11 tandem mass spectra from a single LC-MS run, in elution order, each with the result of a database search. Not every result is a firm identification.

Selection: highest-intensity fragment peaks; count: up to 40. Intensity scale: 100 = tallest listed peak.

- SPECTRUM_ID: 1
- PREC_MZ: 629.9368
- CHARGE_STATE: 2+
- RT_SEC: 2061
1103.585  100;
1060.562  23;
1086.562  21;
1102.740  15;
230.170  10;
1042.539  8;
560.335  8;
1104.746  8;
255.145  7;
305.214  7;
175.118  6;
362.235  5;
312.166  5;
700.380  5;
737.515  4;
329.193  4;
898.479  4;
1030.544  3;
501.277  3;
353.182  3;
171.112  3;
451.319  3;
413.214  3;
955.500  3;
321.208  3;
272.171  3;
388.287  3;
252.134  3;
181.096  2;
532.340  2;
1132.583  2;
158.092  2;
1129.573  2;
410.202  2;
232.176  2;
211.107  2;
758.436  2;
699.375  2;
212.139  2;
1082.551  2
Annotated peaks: nothing assigned
Candidates, best first: no peptide assigned
Part of the spectrum fits: (+304.21)-GPTPTATGPR/2 at m/z 629.86, with y_1 175.118, y_2 272.171, y_3 329.193, y_5 501.277, b_3 560.335, y_7 699.375, b_5 758.436

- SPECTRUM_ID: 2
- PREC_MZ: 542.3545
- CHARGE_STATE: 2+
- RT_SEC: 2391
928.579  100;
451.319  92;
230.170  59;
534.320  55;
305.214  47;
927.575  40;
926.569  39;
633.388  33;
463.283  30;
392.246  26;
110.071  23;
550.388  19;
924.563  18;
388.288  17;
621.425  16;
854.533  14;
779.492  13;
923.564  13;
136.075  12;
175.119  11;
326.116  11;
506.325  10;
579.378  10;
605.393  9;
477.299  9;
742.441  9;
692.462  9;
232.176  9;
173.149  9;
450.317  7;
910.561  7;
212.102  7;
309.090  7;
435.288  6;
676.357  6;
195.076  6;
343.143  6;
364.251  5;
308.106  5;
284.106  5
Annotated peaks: nothing assigned
Candidates, best first: not identified

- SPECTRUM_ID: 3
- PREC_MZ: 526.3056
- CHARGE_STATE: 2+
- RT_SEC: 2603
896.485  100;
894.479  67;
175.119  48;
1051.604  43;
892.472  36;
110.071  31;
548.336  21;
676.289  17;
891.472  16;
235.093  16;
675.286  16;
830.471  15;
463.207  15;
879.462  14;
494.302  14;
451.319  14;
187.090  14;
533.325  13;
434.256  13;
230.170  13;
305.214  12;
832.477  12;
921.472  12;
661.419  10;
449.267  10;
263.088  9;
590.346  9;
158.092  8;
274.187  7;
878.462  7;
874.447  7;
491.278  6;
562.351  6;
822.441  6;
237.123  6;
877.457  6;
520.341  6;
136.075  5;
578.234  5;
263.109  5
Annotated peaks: {"y_1": 175.119, "b_2": 449.267, "b_3": 548.336, "b_4": 661.419, "y_1-NH3": 158.092, "a_3": 520.341, "precursor": 1051.604, "intact tag": 305.214}
Candidates, best first: {"(+304.21)-GSVLSER": "favoured, 65%", "(+304.21)-SGLVSER": "outside chance, 5%", "none of these": "outside chance, 30%"}
More than one peptide fits the precursor and some of the fragments.

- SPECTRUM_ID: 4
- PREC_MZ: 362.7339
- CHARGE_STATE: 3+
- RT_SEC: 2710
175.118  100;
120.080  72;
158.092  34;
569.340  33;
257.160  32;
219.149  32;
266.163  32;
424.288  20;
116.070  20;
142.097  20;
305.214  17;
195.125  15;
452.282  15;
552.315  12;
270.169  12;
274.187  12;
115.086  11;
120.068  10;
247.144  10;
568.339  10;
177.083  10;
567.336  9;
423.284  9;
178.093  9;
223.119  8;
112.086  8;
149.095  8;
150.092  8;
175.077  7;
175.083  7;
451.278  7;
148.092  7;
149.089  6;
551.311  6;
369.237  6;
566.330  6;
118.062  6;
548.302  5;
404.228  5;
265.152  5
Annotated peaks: nothing assigned
Candidates, best first: no peptide assigned

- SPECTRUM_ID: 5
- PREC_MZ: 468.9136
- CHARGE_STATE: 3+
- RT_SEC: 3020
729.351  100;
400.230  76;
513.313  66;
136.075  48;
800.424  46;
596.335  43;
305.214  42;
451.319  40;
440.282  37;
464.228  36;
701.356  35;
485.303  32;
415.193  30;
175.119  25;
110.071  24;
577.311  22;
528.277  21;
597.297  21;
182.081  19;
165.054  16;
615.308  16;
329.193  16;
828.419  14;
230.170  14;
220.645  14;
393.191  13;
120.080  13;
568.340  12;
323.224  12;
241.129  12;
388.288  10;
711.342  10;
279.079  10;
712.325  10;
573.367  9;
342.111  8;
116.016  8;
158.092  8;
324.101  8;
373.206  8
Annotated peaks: nothing assigned
Candidates, best first: no peptide assigned

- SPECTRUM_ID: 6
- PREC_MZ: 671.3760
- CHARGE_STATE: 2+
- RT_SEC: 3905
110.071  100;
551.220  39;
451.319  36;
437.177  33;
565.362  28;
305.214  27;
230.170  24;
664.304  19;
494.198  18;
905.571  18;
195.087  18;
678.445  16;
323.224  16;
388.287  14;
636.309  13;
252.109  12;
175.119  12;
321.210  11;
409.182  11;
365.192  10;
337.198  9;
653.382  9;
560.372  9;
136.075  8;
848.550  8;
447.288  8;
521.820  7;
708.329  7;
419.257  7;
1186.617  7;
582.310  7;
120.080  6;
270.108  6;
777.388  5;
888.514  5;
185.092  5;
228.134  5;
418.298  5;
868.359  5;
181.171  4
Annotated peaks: nothing assigned
Candidates, best first: unidentified

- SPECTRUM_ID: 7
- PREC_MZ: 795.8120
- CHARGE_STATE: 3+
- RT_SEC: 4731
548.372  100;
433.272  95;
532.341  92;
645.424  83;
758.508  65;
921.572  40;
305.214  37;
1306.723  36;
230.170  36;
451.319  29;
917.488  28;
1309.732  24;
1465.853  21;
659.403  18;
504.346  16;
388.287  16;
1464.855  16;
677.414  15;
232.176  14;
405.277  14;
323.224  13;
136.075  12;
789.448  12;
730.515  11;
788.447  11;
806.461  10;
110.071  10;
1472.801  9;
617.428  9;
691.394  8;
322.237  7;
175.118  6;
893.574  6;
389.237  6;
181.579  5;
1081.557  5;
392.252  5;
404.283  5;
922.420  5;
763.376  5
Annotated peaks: nothing assigned
Candidates, best first: unidentified

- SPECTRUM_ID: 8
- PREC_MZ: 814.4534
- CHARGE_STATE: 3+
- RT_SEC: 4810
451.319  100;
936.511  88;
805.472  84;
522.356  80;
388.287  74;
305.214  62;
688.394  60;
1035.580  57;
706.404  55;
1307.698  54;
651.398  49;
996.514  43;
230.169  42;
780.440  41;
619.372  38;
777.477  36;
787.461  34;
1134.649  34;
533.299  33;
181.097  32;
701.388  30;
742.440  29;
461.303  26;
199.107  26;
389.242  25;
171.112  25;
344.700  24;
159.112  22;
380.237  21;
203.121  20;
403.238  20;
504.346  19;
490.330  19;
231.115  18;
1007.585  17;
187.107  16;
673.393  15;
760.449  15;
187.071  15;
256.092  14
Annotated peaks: nothing assigned
Candidates, best first: no reliable match

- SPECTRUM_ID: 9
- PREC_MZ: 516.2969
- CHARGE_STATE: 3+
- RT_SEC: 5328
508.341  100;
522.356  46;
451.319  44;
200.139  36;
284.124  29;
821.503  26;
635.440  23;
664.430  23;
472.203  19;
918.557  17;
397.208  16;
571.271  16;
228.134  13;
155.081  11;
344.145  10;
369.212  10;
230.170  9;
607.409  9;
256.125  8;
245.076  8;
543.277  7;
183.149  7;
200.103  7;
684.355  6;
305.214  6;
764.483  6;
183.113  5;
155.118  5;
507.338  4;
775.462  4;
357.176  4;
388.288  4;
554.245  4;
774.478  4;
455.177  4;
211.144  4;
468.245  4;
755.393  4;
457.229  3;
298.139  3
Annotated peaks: {"y_1": 451.319, "y_2": 607.409, "y_3": 664.430, "b_6": 684.355, "b_7": 755.393, "y_4-NH3": 775.462, "intact tag": 305.214}
Candidates, best first: {"(+42.01)-AGTQQRAQGRK(+304.21)": "uncertain, 40%", "(+304.21)-QEYDALAK(+304.21) as its M+1 isotope": "outside chance, 10%", "none of these": "uncertain, 50%"}
More than one peptide fits the precursor and some of the fragments.

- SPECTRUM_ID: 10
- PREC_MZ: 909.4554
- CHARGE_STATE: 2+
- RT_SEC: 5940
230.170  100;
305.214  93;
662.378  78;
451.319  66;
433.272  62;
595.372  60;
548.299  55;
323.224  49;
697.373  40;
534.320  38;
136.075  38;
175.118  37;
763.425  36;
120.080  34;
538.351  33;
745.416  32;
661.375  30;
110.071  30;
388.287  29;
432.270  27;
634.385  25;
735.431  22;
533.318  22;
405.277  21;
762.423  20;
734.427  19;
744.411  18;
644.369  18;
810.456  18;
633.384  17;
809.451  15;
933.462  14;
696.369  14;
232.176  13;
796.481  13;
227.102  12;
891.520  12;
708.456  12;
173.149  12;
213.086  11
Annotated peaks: nothing assigned
Candidates, best first: none found

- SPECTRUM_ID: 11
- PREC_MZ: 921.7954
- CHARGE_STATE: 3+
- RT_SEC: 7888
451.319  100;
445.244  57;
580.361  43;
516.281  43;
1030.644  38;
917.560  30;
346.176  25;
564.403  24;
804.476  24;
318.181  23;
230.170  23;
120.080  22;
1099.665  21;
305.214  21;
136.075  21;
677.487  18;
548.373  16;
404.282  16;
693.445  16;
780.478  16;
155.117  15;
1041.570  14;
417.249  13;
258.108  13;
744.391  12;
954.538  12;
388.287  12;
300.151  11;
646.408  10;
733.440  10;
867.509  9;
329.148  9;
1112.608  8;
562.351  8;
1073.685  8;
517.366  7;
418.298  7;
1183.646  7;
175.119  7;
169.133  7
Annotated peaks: nothing assigned
Candidates, best first: none found

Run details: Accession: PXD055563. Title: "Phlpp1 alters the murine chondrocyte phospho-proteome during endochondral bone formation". This sample is of Mus musculus origin. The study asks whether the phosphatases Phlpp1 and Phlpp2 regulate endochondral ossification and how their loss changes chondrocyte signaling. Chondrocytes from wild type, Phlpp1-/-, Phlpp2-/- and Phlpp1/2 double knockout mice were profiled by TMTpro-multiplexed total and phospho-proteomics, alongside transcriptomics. Conditions of this sample: material: chondrocytes; extract: total protein (unenriched); fraction: 10. The protease here was trypsin. The mass spectrometer was Orbitrap Fusion Lumos.